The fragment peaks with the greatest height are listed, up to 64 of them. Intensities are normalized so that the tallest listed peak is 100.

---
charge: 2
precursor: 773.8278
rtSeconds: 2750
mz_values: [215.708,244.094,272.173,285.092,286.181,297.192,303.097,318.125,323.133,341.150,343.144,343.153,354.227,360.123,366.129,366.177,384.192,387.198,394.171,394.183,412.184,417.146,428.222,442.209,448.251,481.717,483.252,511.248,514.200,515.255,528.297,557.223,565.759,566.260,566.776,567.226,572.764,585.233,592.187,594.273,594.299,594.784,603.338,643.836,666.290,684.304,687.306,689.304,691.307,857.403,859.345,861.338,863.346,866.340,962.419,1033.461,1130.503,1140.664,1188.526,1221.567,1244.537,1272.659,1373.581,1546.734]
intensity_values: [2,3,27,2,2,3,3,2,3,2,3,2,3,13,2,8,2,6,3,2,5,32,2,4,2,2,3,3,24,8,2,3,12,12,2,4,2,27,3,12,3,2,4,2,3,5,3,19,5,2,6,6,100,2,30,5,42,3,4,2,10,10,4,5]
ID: (ac)-MEGGPAVC(pam)C(pam)QDPR
Chance of being right: 99%
Alternatives: none in contention
Calculated monoisotopic mass: 1545.6374 Da; Precursor mass error: +2.3 ppm; Cleavages seen: 11 of 12; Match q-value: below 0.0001; Protein match: Calcium/calmodulin-dependent protein kinase kinase 1 (CAMKK1, Q8N5S9); Neutral mass: 1545.641 Da
Explained peaks: y6 (863.346); y9 (1130.503); b4 (417.146); y7 (962.419); b6 (585.233); y2 (272.173); b5 (514.200); y5 (689.304); b3 (360.123); y10^2+ (594.273); y9^2+ (565.759); y9^2+ 13C (566.260); y11 (1244.537); y4 (515.255); y3 (387.198); y8 (1033.461); b7 (684.304); int PAVC(pam) (442.209); y12 (1373.581); b6-18 (567.226); int C(pam)C(pam)QD (592.187); y12^2+ (687.306); b7-18 (666.290); int QD (244.094); b2 (303.097); b2-18 (285.092); y7^2+ (481.717)

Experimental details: The sample derives from Homo sapiens. Proteins were proteolysed with trypsin. Measurements were performed with timsTOF Pro as the instrument.